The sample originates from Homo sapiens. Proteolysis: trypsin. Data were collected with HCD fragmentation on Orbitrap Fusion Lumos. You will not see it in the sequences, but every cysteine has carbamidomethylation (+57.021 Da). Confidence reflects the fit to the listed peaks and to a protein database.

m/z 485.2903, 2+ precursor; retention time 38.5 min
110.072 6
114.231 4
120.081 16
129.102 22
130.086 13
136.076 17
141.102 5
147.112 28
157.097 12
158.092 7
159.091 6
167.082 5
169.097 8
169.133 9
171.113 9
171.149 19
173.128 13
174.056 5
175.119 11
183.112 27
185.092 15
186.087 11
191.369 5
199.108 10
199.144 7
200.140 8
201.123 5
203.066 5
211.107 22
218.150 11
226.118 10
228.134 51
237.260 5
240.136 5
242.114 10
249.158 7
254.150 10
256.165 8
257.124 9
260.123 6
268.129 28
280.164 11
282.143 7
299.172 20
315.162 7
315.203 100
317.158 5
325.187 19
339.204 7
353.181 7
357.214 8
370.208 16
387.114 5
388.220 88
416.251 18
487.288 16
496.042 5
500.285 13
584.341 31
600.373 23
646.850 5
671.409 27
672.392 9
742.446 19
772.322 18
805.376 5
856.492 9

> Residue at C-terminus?
The residue is lysine (K).

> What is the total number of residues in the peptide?
Length: 10 residues.

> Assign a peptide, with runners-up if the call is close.
LNAALATPAK - 0.99

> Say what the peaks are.
315.20 -> y3; 228.13 -> b2; 147.11 -> y1; 671.41 -> y7; 600.37 -> y6; 129.10 -> y1-H2O; 211.11 -> b2-NH3; 299.17 -> b3; 742.45 -> y8; 416.25 -> y4; 487.29 -> y5; 370.21 -> b4; 130.09 -> y1-NH3; 218.15 -> y2; 186.09 -> int(NA); 199.11 -> int(TP); 171.11 -> int(TP-CO); 856.49 -> y9; 257.12 -> int(NAA); 256.17 -> int(AAL); 169.10 -> int(PA); 200.14 -> a2; 357.21 -> int(ALAT); 353.18 -> b4-NH3; 158.09 -> int(NA-CO); 282.14 -> b3-NH3; 201.12 -> y2-NH3; 141.10 -> int(PA-CO)

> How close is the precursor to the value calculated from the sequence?
Since the calculated m/z is 485.2900, the error works out to +0.6 ppm.

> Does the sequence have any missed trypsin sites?
None were missed.

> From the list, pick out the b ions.
b2, b3 and b4.

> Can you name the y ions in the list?
y1, y2, y3, y4, y5, y6, y7, y8 and y9.